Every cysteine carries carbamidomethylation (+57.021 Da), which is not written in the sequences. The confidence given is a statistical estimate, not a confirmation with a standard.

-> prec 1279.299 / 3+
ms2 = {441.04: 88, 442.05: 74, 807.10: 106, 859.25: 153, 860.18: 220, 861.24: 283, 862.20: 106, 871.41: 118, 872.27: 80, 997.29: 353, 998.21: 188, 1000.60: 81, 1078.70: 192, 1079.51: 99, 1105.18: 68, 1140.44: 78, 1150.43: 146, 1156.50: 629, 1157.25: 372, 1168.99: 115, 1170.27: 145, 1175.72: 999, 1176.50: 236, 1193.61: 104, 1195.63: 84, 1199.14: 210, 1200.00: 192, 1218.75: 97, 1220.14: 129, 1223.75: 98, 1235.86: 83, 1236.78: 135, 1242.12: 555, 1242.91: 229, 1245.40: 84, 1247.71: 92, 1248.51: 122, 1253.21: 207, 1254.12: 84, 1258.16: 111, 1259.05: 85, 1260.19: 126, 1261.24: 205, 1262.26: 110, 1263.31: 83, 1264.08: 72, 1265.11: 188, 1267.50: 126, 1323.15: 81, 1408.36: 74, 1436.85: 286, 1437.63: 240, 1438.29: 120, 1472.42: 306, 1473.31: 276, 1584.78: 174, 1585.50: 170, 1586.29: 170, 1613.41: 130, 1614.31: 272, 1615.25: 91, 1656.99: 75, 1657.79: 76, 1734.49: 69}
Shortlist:
1. (+42.01)-AGAAGPGSGPGAAGGDGDDSLYPIAVLIDELRNEDVQLR (0.90)
Modifications: acetylation on the N-terminus
Intensity explained: 34%
Precursor neutral mass: 3834.875 Da
Order not shown by the fragments: A1-A3, P6-G7, P10-A12, G15-D16, G17-Y22, P23-V26, I28-R39
Identified fragments:
1175.72,y35^3+
1156.50,y34^3+
997.29,y17^2+
1472.42,y27^2+
1436.85,y26^2+
1199.14,y36^3+
1078.70,y18^2+ or b15
1584.78,y30^2+
1613.41,y31^2+
1168.99,b27^2+
807.10,y13^2+
1193.61,b16
1656.99,y32^2+
1408.36,y25^2+
1105.18,y32^3+

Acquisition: Protease for the digest: trypsin. Fragmentation mode: CID. Fragments were measured at unit resolution, so match them within 0.5 m/z.